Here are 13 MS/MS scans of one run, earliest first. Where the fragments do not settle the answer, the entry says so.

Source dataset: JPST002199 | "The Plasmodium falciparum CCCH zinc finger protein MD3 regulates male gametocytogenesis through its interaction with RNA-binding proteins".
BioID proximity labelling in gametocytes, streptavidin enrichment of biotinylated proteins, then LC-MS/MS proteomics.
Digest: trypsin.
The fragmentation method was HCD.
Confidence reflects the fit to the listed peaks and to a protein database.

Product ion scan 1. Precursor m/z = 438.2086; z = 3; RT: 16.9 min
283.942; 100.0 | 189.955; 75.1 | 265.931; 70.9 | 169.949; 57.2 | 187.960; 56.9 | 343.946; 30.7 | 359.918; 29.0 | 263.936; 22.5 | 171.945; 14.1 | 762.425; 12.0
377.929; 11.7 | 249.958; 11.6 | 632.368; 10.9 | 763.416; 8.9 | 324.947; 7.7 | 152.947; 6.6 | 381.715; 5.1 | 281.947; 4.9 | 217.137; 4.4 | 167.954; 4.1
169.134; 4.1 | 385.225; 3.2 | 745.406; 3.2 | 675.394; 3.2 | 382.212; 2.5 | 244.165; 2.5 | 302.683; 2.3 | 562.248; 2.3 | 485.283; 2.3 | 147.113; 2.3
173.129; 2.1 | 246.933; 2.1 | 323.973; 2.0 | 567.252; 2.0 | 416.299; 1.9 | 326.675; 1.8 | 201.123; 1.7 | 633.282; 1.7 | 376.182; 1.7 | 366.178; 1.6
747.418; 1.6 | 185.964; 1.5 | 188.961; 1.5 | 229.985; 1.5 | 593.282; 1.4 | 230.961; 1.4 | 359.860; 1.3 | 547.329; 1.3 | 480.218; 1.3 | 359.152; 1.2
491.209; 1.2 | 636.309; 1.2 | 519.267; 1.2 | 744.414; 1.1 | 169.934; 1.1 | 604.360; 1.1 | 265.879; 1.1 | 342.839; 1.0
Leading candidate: DIHNSLAADNDK (prob. 0.90)
Modified residues: none
Calculated mass: 1311.6055 Da
Mass error: -1.2 ppm
Backbone bonds with an ion: 8 of 11
Fragment ions: y1 147.11, y3 376.18, y4 491.21, y5 562.25, y6 633.28, b3 366.18, b4 480.22, b5 567.25, y3-NH3 359.15, a2 201.12

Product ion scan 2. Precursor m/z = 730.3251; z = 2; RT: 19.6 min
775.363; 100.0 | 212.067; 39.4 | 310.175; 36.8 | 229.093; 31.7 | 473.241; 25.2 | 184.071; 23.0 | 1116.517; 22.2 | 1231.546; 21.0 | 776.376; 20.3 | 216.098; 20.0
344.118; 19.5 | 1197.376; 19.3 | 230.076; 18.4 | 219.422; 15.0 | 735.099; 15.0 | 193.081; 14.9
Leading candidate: NNDNNISSQYYK (prob. 0.90)
Modified residues: none
Calculated mass: 1458.6375 Da
Mass error: -1.3 ppm
Backbone bonds with an ion: 5 of 11
Fragment ions: y2 310.18, y3 473.24, y6 775.36, y9 1116.52, y10 1231.55, b2 229.09, b3 344.12, b2-NH3 212.07, internal SQ 216.10, internal ND 230.08

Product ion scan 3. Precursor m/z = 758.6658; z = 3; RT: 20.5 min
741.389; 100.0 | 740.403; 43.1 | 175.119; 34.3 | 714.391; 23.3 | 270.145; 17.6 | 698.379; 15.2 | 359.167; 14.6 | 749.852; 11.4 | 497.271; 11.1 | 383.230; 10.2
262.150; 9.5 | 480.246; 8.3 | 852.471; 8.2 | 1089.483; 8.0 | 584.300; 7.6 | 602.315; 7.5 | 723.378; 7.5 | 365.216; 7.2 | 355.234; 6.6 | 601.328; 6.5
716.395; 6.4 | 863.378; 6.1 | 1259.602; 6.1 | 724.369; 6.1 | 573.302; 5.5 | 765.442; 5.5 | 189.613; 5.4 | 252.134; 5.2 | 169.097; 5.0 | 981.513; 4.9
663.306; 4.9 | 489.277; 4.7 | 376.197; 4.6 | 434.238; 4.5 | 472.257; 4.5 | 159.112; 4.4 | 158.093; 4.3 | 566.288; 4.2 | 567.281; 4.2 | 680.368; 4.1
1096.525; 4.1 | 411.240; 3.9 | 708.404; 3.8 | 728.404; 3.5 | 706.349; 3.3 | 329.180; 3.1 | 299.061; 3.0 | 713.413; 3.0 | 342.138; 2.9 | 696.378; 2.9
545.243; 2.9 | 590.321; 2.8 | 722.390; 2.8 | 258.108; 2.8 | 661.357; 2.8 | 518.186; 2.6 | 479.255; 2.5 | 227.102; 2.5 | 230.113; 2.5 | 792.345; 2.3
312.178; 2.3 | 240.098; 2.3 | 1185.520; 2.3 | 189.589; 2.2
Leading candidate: SVSEHTWTEQPEAESSQADR (prob. 0.70) / something else (prob. 0.30)
Fragment ions: y1 175.12, y6 663.31, y7 792.35, y8 863.38, y10 1089.48, y10(2+) 545.24, b10 1185.52, y1-NH3 158.09, b2-H2O 169.10, a2 159.11

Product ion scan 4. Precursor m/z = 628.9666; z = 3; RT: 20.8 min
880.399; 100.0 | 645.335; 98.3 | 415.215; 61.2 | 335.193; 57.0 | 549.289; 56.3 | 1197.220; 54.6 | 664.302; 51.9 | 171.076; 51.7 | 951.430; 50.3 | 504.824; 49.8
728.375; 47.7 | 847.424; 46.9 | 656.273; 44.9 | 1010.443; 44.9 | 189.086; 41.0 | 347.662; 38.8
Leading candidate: KGLSQMTTSADTDVDTSK (prob. 0.90)
Modified residues: none
Calculated mass: 1883.8782 Da
Mass error: -0.1 ppm
Backbone bonds with an ion: 7 of 17
Fragment ions: y3 335.19, y5 549.29, y6 664.30, y8 880.40, y9 951.43, b6 645.34, b8 847.42, b7-H2O 728.38, b8-H2O(2+) 415.22, internal TS-H2O 171.08, internal TS 189.09

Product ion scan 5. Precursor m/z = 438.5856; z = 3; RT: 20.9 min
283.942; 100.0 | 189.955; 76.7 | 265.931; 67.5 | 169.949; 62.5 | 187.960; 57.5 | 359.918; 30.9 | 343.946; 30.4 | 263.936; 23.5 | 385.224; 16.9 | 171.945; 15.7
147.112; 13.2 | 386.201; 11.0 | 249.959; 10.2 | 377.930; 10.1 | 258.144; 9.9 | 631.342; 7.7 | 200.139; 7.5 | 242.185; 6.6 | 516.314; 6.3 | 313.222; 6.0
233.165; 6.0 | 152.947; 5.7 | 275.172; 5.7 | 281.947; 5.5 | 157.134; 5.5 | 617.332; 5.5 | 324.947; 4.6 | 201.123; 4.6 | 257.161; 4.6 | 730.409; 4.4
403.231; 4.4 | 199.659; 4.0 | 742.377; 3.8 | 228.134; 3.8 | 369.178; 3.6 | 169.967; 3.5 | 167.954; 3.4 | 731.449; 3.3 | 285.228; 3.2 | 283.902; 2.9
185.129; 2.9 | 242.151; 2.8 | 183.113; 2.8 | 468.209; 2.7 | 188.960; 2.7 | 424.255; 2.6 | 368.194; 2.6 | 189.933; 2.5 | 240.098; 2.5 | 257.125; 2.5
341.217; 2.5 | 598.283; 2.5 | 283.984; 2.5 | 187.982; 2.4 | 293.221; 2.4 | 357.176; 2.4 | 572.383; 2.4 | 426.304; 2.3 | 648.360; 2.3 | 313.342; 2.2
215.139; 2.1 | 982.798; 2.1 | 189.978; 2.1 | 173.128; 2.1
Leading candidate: LKAIEQDLQQK (prob. 0.90)
Modified residues: none
Calculated mass: 1312.7351 Da
Mass error: -0.1 ppm
Backbone bonds with an ion: 8 of 10
Fragment ions: y1 147.11, y2 275.17, y3 403.23, y4 516.31, y5 631.34, b2 242.19, b3 313.22, b4 426.30, y2-H2O 257.16, y2-NH3 258.14, y3-NH3 386.20, y6-NH3 742.38, a3 285.23

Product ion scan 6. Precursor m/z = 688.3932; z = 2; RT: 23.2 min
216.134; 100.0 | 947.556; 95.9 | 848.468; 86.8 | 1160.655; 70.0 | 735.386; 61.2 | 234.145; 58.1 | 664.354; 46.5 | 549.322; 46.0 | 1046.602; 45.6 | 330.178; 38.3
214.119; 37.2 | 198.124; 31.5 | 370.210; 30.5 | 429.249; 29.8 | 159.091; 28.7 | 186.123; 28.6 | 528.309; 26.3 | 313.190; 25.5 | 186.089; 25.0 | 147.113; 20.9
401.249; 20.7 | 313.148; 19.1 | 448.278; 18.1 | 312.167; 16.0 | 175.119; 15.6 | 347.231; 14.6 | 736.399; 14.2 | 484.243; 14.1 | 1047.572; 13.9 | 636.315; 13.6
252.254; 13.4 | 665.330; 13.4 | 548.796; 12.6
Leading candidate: SKNVVLADTTISK (prob. 0.99)
Modified residues: none
Calculated mass: 1374.7718 Da
Mass error: +0.0 ppm
Backbone bonds with an ion: 11 of 12
Fragment ions: y1 147.11, y2 234.15, y3 347.23, y4 448.28, y5 549.32, y6 664.35, y7 735.39, y8 848.47, y9 947.56, y10 1046.60, y11 1160.66, b2 216.13, b3 330.18, b4 429.25, b5 528.31, b2-H2O 198.12, b3-H2O 312.17, b3-NH3 313.15, a4 401.25, internal NV-CO 186.12, internal NV 214.12, internal NVV 313.19

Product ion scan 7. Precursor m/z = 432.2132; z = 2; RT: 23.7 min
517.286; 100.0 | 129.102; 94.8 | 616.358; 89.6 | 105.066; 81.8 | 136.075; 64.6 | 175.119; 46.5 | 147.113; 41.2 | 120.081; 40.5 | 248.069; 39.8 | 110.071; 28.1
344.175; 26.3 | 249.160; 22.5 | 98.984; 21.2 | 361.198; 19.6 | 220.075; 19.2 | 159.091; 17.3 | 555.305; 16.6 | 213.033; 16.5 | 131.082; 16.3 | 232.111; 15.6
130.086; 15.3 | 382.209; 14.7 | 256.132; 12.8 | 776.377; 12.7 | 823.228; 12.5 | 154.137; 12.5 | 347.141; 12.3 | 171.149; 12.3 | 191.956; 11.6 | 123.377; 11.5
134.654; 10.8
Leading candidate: SC(+57.02)VGVWR (prob. 0.98)
Modified residues: carbamidomethylation on C2
Calculated mass: 862.4120 Da
Mass error: -0.1 ppm
Backbone bonds with an ion: 5 of 6
Fragment ions: y1 175.12, y2 361.20, y4 517.29, y5 616.36, y6 776.38, b2 248.07, b3 347.14, y2-NH3 344.18, a2 220.08, imm(W) 159.09

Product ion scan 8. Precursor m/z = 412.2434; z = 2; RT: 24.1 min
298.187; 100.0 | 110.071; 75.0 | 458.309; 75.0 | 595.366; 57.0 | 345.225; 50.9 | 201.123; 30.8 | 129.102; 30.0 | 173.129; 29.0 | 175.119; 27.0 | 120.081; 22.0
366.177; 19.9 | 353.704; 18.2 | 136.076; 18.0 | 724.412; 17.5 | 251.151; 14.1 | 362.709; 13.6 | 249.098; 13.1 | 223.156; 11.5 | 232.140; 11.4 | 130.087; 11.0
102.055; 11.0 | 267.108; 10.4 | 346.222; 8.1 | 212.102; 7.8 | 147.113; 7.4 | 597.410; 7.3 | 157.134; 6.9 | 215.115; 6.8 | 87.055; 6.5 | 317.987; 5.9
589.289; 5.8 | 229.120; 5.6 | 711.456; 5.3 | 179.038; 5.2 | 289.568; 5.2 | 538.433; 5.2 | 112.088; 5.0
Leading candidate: VEHLLGR (prob. 0.80) / VEHLAVR (prob. 0.15)
The fragments do not clearly separate these candidates.
Fragment ions, assuming the first: y1 175.12, y2 232.14, y3 345.23, y4 458.31, y5 595.37, y5(2+) 298.19, y6 724.41, y6(2+) 362.71, b2 229.12, b3 366.18, y2-NH3 215.12, y6-H2O(2+) 353.70, a2 201.12, internal HL-CO 223.16, internal EH-H2O 249.10, internal HL 251.15, internal EH 267.11, imm(E) 102.06, imm(H) 110.07, imm(R-NH3) 112.09

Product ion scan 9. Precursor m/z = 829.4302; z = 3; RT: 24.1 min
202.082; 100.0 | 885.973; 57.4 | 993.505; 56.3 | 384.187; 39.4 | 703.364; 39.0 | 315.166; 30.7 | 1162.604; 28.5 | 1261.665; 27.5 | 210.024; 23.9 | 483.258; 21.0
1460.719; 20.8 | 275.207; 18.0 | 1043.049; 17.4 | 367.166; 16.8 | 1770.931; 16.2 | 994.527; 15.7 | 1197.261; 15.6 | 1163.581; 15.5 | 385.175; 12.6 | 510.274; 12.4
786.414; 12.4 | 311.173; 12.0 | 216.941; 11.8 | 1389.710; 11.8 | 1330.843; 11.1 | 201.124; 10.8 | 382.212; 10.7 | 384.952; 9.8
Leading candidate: SNLSVGSAPAAAAQVTTEKPSEDKK (prob. 0.90)
Modified residues: none
Calculated mass: 2485.2660 Da
Mass error: +1.1 ppm
Backbone bonds with an ion: 10 of 24
Fragment ions: y2 275.21, y6 703.36, y10 1162.60, y11 1261.67, y12 1389.71, y17 1770.93, y17(2+) 885.97, y20(2+) 993.51, y21(2+) 1043.05, b2 202.08, b3 315.17, b4-H2O 384.19, b4-NH3 385.18, b5-H2O 483.26, internal LS 201.12, internal APAA 311.17, internal PAAAA 382.21

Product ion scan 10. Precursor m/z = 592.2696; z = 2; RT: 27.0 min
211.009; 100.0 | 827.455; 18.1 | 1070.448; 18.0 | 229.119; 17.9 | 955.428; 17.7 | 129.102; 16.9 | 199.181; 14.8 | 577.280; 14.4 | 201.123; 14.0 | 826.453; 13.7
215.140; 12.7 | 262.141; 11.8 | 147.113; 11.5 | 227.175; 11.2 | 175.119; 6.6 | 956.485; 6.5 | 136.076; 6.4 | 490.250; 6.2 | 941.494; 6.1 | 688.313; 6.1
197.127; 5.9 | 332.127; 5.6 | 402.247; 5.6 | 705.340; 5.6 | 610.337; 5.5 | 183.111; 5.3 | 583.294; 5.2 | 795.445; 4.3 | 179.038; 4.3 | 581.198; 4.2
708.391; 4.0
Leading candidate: IDCFQSDIDK (prob. 0.99)
Modified residues: none
Calculated mass: 1182.5227 Da
Mass error: +1.7 ppm
Backbone bonds with an ion: 8 of 9
Fragment ions: y1 147.11, y2 262.14, y4 490.25, y5 577.28, y6 705.34, y8 955.43, y9 1070.45, b2 229.12, b3 332.13, y1-H2O 129.10, y6-NH3 688.31, a2 201.12

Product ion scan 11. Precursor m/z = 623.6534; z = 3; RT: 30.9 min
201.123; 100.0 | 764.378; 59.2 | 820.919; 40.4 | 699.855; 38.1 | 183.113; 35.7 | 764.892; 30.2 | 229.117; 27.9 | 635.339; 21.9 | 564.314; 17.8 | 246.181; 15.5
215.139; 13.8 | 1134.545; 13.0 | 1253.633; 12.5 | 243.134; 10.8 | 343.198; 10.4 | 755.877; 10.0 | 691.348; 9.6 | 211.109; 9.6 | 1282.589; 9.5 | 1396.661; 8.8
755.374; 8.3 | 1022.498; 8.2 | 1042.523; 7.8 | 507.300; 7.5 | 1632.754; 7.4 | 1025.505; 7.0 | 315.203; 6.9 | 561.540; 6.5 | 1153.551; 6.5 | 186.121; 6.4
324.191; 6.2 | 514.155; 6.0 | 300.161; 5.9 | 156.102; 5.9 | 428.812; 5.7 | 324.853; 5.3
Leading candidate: EVLEEARPGD(-18.01)NIGFNVK (prob. 0.80) / something else (prob. 0.20)
Fragment ions: y2 246.18, y4 507.30, y5 564.31, y10 1042.52, y12(2+) 635.34, y13(2+) 699.86, y14(2+) 764.38, y15(2+) 820.92, b2 229.12, b14(2+) 755.37, y3-NH3 343.20, y10-NH3 1025.51, y13-NH3(2+) 691.35, y14-NH3(2+) 755.88, b2-H2O 211.11, b3-H2O 324.19, a2 201.12, internal LE-CO 215.14, internal LE 243.13

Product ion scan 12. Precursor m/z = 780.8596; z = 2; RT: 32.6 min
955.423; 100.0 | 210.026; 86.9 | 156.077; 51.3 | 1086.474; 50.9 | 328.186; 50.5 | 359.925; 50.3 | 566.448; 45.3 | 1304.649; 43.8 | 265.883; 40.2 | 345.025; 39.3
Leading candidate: VDIFMNNNNLTEH (prob. 0.90)
Modified residues: none
Calculated mass: 1559.7038 Da
Mass error: +0.5 ppm
Backbone bonds with an ion: 4 of 12
Fragment ions: y1 156.08, y8 955.42, y9 1086.47, b3 328.19

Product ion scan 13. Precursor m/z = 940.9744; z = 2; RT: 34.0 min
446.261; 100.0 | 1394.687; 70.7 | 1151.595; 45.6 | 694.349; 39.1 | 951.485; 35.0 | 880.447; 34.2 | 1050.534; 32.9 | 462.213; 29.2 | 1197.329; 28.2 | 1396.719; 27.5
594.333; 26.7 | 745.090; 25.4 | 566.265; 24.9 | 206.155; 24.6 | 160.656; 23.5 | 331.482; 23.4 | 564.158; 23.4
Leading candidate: GSGTALGWTVAWKNNYR (prob. 0.90)
Modified residues: none
Calculated mass: 1879.9329 Da
Mass error: +0.7 ppm
Backbone bonds with an ion: 6 of 16
Fragment ions: y4 566.27, y6 880.45, y7 951.49, y8 1050.53, y9 1151.60, y11 1394.69